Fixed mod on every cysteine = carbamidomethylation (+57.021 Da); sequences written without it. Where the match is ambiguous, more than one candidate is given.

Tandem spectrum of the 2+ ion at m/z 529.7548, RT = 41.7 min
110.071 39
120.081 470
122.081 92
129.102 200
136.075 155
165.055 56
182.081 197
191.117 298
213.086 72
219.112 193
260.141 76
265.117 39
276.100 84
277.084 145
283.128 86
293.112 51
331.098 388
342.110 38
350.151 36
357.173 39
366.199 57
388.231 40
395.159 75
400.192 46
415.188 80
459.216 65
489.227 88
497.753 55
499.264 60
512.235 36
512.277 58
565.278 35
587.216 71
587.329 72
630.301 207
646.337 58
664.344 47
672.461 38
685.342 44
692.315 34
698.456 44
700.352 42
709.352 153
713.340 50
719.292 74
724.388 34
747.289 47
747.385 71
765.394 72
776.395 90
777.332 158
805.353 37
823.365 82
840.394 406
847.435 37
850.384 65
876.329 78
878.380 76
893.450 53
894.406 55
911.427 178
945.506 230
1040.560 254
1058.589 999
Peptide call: FAMKSVTQM[+15.9949] (99%)
Elemental formula: C45H75N11O14S2
Monoisotopic mass: 1057.4936 Da
Error: +1.3 ppm
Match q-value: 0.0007
From protein: Cytochrome P450 20A1 (CYP20A1, Q6UW02)
Protein positions: 171-179
Neutral mass: 1057.495 Da
Residues the ladder does not order: K4-S5
Peak labels: 120.081 (F immonium), 191.117 (a2), 219.112 (b2), 276.100 (y2-H2O), 277.084 (y2-NH3), 350.151 (b3), 395.159 (y3), 497.753 (precursor-CH4SO++), 565.278 (b5), 646.337 (b6-H2O), 664.344 (b6), 709.352 (y6), 747.385 (b7-H2O), 765.394 (b7), 776.395 (y7-CH4SO), 823.365 (y7-NH3), 840.394 (y7), 847.435 (y8-CH4SO), 893.450 (b8), 894.406 (y8-NH3), 911.427 (y8)

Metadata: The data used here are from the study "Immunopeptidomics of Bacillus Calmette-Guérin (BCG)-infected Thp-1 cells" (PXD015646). Sample details: organism: Homo sapiens infected with Mycobacterium bovis BCG; strain: THP-1; material: macrophage-like cells (PMA-differentiated); treatment: infection with BCG-GFP; extract: HLA class I-bound peptides (W6/32 immunoprecipitation); fraction: pooled odd HPLC fractions. Enzyme field: none; sample not digested. Data acquired on Orbitrap Fusion Lumos.